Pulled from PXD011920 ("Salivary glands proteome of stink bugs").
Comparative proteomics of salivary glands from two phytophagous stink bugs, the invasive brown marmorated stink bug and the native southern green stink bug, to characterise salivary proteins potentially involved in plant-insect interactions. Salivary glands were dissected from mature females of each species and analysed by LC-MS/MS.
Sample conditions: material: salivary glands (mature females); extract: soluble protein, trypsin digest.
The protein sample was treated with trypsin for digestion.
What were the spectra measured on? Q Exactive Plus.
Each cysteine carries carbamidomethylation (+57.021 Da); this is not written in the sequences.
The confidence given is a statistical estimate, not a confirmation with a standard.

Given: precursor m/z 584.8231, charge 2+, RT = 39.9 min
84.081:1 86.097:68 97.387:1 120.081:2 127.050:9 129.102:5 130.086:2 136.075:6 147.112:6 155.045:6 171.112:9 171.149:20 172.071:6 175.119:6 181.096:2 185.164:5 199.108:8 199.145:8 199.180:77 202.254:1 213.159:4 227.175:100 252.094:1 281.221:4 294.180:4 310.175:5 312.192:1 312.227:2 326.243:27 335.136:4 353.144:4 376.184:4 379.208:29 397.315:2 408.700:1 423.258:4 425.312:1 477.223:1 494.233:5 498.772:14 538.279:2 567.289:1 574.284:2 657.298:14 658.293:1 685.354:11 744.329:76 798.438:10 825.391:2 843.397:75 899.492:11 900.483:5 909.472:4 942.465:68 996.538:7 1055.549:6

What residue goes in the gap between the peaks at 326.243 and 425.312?
Gap of 99.069 observed, consistent with residue mass 99.068 for valine (V).

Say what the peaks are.
86.097 immonium L/I
120.081 immonium F
136.075 immonium Y
171.149 int VV-CO
175.119 y1
185.164 int LV-CO
199.145 int VV
199.180 a2
213.159 int LV
227.175 b2
312.227 int LVV
326.243 b3
379.208 y3
397.315 a4
425.312 b4
494.233 y4
657.298 y5
744.329 y6
825.391 y7-H2O
843.397 y7
942.465 y8
1055.549 y9

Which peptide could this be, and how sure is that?
LLVVSYDGFR
Confidence in the match: very strong, 99%
Runners-up: none in contention